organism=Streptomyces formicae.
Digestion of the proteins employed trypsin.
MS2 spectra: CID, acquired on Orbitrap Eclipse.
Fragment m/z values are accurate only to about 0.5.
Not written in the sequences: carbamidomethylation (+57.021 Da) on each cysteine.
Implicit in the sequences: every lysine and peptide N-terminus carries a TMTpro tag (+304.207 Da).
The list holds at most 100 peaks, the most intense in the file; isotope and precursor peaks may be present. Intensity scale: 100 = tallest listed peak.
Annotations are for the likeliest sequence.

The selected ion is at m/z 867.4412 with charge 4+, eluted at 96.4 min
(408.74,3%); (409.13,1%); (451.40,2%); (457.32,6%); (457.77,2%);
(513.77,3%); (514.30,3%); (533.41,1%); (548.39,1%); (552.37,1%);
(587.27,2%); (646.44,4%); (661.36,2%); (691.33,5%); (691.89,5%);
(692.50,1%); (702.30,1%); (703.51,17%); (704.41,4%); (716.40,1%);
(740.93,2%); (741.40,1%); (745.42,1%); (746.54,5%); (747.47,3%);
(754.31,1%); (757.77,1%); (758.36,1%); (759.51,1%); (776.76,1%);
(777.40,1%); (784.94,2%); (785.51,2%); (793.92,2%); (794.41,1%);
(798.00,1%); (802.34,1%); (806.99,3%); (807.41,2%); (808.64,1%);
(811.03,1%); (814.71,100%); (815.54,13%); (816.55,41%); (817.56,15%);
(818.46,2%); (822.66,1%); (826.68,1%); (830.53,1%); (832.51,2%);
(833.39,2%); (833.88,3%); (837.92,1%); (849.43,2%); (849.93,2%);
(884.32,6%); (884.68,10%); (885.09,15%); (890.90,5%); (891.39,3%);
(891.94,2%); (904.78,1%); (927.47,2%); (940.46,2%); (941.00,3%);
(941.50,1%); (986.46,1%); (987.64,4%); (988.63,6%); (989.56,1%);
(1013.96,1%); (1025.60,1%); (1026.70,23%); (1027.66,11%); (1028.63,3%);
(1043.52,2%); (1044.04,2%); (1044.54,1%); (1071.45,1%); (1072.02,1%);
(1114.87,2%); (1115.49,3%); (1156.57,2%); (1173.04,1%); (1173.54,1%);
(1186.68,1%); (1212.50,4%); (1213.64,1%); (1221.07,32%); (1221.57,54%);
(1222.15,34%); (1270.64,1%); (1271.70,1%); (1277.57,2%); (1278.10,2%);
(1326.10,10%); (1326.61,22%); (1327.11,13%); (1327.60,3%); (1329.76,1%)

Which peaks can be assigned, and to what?
927.47 y9, 691.33 y13^2, 740.93 y14^2, 833.39 y16^2, 890.90 y17^2, 940.46 y18^2, 1221.07 y23^2, 814.71 y23^3, 1326.61 y25^2, 884.68 y25^3, 646.44 b3, 703.51 b4, 816.55 b5, 1026.70 b7, 1043.52 b17^2, 704.41 b4+i, 817.56 b5+i, 1027.66 b7+i

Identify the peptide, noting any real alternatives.
1. DLLGLPIPDSDFVDGQVPYGHPGADSPEVR - 0.99

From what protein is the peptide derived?
Pyruvate dehydrogenase E1 component (KY5_2168, A0A291Q6P7), residues 432 to 461.

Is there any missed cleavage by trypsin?
Missed cleavages: none.

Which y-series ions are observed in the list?
y9, y13, y14, y16, y17, y18, y23 and y25.